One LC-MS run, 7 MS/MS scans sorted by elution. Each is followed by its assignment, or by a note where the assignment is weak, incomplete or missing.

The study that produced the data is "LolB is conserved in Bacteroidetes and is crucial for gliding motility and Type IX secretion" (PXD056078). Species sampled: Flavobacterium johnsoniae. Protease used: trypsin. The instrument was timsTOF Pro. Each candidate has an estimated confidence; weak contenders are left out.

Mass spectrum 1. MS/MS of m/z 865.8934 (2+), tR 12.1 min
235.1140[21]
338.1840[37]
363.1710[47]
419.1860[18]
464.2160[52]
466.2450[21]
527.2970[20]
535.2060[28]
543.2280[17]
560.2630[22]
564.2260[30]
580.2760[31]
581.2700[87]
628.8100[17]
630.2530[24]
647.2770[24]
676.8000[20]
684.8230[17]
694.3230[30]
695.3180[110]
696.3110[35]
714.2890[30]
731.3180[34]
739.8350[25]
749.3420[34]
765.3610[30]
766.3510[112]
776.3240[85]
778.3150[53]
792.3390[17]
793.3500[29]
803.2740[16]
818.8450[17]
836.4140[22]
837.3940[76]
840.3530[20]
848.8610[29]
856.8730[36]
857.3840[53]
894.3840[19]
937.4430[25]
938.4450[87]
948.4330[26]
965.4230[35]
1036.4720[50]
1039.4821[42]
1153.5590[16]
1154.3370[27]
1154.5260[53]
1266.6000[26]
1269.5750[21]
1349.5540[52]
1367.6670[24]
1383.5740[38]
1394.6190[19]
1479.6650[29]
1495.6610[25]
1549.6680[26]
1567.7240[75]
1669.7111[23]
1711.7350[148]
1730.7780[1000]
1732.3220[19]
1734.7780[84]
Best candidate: YAQTNNTTAANN(+0.98)QYR [high, 85%]; or YAQTNNTTAAN(+0.98)NQYR [very low, 10%]
The site of the modification is ambiguous.
Modified residues: deamidation on N12
Molecular formula: C71H107N23O28
Ions assigned for the first candidate: 1730.7780 [parent+], 766.3510 [y6+], 695.3180 [y5+], 938.4450 [y8+], 581.2700 [y4+], 776.3240 [b7-NH3+], 837.3940 [y7+], 1567.7240 [y14+], 857.3840 [parent-NH3++], 464.2160 [b4+], 1036.4720 [b10+], 363.1710 [b3+], 1039.4821 [y9+], 338.1840 [y2+], 856.8730 [parent-H2O++], 965.4230 [b9+], 765.3610 [a7+], 793.3500 [b7+], 1479.6650 [y13-NH3+], 739.8350 [y13-H2O++], 937.4430 [a9+], 466.2450 [y3+], 894.3840 [b8+], 684.8230 [y12++]

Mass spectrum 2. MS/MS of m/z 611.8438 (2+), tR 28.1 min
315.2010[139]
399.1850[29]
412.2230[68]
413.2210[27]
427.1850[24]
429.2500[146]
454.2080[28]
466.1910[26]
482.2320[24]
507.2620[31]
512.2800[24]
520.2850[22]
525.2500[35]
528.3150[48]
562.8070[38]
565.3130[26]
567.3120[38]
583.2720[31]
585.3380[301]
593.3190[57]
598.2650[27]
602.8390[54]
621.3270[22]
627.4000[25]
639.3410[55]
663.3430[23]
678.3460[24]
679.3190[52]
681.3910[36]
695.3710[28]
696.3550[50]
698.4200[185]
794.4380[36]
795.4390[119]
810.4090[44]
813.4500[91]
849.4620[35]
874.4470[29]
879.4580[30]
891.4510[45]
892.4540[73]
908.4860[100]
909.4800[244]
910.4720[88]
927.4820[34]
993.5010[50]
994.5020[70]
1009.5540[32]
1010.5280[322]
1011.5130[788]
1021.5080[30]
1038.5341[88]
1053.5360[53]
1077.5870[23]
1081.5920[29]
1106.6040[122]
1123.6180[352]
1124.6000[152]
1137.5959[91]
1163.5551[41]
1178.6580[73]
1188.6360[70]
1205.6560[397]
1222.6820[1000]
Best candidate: no peptide assigned

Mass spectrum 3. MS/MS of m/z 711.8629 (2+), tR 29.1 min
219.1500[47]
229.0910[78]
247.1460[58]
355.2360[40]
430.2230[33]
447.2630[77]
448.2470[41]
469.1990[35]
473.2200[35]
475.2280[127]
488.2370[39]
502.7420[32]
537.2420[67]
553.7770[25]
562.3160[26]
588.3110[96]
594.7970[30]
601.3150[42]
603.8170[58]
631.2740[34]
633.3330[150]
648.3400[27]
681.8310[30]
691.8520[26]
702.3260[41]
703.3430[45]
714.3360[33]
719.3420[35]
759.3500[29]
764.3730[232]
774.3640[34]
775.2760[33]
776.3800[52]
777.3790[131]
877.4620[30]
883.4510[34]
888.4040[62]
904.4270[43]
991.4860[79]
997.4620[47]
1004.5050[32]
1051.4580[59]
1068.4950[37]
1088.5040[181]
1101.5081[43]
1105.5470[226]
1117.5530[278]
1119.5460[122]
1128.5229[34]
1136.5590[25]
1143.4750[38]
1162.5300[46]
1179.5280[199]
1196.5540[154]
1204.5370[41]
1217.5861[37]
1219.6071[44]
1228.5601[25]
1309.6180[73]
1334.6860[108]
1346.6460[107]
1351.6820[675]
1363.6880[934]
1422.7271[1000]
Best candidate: LLQADDVITNNGK plus a sodium ion in place of a proton (+21.982 Da), site not determined [high, 90%]
Ions assigned: 1422.7271 [parent+], 1105.5470 [b10+], 1179.5280 [y11-NH3+], 1196.5540 [y11+], 777.3790 [b7+], 1051.4580 [y10-NH3+], 997.4620 [y9+], 703.3430 [parent-NH3++], 1219.6071 [b11+], 355.2360 [b3+], 1068.4950 [y10+]

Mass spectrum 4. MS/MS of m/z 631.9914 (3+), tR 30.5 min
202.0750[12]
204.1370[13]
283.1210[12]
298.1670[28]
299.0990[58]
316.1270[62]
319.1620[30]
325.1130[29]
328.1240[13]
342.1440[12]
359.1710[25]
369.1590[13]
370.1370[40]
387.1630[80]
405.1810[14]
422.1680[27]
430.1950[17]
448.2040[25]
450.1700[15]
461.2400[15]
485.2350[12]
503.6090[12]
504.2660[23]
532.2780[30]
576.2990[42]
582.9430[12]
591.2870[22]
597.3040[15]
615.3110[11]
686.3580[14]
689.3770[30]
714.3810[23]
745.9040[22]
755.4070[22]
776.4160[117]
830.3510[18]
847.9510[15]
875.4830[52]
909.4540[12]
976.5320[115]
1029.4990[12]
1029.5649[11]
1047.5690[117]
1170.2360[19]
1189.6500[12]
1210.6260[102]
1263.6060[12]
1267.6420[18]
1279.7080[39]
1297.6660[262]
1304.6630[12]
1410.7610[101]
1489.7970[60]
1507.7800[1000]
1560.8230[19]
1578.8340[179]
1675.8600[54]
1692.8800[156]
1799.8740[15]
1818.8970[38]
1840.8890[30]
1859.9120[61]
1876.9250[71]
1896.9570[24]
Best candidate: SNNAPISYATVSLKEN(+0.98)GK [very high, 98%]
Modified residues: deamidation on N16
Molecular formula: C81H132N22O30
Ions assigned: 1297.6660 [y12+], 1578.8340 [y15+], 1692.8800 [y16+], 776.4160 [y7+], 1047.5690 [y10+], 976.5320 [y9+], 1210.6260 [y11+], 1410.7610 [y13+], 387.1630 [b4+], 316.1270 [b3+], 1489.7970 [y14-H2O+], 299.0990 [b3-NH3+], 1675.8600 [y16-NH3+], 875.4830 [y8+], 576.2990 [y5+], 370.1370 [b4-NH3+], 689.3770 [y6+], 319.1620 [y3+], 532.2780 [internal PISYA], 448.2040 [y4+], 1560.8230 [y15-H2O+], 430.1950 [y4-H2O+], 461.2400 [internal PISY], 597.3040 [b6+], 204.1370 [y2+], 1029.5649 [y10-H2O+]

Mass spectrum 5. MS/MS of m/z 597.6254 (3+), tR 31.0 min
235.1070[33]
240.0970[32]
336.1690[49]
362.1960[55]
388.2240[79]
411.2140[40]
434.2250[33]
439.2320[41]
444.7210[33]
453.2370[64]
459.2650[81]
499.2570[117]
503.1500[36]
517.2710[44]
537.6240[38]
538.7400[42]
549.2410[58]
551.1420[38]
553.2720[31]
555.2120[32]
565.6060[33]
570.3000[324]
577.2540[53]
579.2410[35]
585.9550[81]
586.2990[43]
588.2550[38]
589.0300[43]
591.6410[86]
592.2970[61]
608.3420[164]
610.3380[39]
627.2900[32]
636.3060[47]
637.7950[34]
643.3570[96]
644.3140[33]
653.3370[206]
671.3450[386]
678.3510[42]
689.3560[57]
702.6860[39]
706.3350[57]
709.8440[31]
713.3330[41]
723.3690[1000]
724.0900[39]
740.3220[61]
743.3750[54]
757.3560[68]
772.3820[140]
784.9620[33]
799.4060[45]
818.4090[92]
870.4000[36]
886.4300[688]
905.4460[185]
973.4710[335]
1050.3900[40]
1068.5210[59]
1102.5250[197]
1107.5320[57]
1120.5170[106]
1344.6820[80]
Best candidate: KNQQATFSYN(+0.98)GFSGIK [high, 90%]
Modified residues: deamidation on N10
Molecular formula: C80H119N21O26
Ions assigned: 723.3690 [y7+], 886.4300 [y8+], 671.3450 [b6+], 973.4710 [y9+], 570.3000 [b5+], 653.3370 [b6-H2O+], 1102.5250 [y10-H2O+], 905.4460 [b8+], 608.3420 [y6+], 499.2570 [b4+], 1120.5170 [y10+], 818.4090 [b7+], 1068.5210 [b9+], 706.3350 [y7-NH3+], 637.7950 [y12-H2O++], 444.7210 [b8-NH3++], 235.1070 [internal FS], 553.2720 [b5-NH3+]

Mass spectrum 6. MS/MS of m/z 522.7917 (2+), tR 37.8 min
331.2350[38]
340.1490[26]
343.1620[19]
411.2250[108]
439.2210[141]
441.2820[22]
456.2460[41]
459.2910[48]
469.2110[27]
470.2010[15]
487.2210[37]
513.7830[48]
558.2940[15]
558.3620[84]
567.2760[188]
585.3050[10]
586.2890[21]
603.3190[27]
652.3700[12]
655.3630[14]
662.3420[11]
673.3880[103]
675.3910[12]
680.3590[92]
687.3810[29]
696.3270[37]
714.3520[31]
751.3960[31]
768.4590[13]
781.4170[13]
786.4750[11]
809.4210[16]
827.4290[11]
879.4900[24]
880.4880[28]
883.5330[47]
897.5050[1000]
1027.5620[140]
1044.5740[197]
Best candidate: FQ(-17.03)LDVQIAK [moderate, 75%]; or none of these [very low, 25%]
Ions assigned: 897.5050 [y8+], 1044.5740 [parent+], 439.2210 [internal Q(-17.03)LDV], 673.3880 [y6+], 558.3620 [y5+], 459.2910 [y4+], 513.7830 [parent-H2O++], 456.2460 [internal LDVQ], 331.2350 [y3+], 487.2210 [b4+], 714.3520 [b6+], 880.4880 [y8-NH3+], 469.2110 [b4-H2O+], 340.1490 [internal Q(-17.03)LD], 879.4900 [y8-H2O+], 441.2820 [y4-H2O+], 586.2890 [b5+], 343.1620 [internal DVQ], 809.4210 [b7-H2O+], 558.2940 [a5+], 768.4590 [y7-H2O+], 827.4290 [b7+], 786.4750 [y7+]

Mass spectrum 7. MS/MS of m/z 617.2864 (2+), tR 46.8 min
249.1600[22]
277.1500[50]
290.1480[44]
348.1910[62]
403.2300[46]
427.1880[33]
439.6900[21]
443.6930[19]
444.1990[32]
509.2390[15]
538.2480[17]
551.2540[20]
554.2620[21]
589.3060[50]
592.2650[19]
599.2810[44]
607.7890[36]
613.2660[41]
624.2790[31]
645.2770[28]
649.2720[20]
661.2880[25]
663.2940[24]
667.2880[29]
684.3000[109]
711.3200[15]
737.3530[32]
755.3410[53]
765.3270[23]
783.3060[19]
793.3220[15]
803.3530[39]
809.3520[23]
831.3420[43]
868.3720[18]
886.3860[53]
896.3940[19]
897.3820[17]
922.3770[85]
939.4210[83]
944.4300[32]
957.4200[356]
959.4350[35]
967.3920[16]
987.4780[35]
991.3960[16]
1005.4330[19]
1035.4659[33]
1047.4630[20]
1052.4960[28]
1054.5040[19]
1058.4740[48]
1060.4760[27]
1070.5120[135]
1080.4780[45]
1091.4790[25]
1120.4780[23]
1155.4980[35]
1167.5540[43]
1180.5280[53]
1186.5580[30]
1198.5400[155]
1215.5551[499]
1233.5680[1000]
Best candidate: unknown